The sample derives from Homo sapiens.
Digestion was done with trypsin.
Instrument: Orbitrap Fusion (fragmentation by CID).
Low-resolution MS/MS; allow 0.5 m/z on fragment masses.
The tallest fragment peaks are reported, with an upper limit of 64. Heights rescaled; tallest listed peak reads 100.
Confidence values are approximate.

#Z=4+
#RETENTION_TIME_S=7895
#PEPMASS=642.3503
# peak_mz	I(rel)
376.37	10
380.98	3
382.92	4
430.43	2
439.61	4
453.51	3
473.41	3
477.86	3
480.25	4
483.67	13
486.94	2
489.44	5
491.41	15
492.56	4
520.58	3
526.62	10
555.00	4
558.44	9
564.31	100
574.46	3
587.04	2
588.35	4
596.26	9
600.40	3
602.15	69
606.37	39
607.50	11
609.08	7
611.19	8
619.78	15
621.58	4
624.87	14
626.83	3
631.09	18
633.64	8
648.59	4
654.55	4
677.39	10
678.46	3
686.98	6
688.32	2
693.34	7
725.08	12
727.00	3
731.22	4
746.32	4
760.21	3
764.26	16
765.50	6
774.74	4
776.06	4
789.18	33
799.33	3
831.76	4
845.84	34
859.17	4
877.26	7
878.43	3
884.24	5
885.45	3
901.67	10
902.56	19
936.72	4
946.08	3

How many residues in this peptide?
The peptide is 16 residues long.

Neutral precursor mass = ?
Take the m/z, subtract 1.00728, multiply what remains by 4, and you get 2565.372 Da.

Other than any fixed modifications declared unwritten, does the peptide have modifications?
Yes, the peptide has a TMT 6/10/11-plex tag on the N-terminus, carbamidomethylation on C4, a TMT 6/10/11-plex tag on K8 and a TMT 6/10/11-plex tag on K16.

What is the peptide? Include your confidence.
(tmt)-ALWC(cam)SEDK(tmt)QILSADDK(tmt) (0.99)

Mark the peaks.
376.37 y1, 491.41 y2, 492.56 y2 13C, 600.40 b3, 606.37 y3, 607.50 y3 13C, 677.39 y4, 678.46 y4 13C, 725.08 b8 2+, 764.26 y5, 789.18 b9 2+, 845.84 b10 2+

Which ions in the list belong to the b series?
b3, b8, b9 and b10.

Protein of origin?
Serine-threonine kinase receptor-associated protein (STRAP, Q9Y3F4), residues 149 to 164.

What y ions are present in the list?
y1, y2, y3, y4 and y5.

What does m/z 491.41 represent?
m/z 491.41 is identified as y2, representing the last 2 residues (DK), charge 1+.